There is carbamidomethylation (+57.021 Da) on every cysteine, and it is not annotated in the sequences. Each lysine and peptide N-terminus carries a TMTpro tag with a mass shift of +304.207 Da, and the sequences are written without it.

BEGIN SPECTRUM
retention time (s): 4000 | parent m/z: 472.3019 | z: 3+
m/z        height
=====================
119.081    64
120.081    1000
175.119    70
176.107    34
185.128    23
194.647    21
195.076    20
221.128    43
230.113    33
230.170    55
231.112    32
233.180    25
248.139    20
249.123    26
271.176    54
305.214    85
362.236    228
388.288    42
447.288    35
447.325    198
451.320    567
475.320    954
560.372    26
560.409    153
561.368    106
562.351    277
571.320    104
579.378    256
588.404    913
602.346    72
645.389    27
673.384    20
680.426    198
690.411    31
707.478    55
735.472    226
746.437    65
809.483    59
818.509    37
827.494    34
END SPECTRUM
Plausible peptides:
- ILGFTQK - long shot
- ILGTFQK - long shot
- IGLTFQK - long shot
The order of two neighbouring residues is in doubt.
Ions assigned under the best match: {"imm. F": 120.08, "int. FT-CO": 221.13, "int. TQ": 230.11, "int. FT-H2O": 231.11, "int. FT": 249.12, "whole tag": 305.21, "y1": 451.32, "a3": 560.41, "y2-H2O": 561.37, "y2-NH3": 562.35, "y2": 579.38, "b3": 588.40, "y3": 680.43, "a4": 707.48, "b4": 735.47, "y4-H2O": 809.48, "b5-H2O": 818.51, "y4": 827.49}

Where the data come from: Sample origin: Rattus norvegicus. Conditions of this sample: material: hippocampus; time: young adult (8 weeks old at start); tmt mix: ethanol gavage and water gavage rats; fraction: 21. enzyme=trypsin. Data were collected on Q Exactive HF.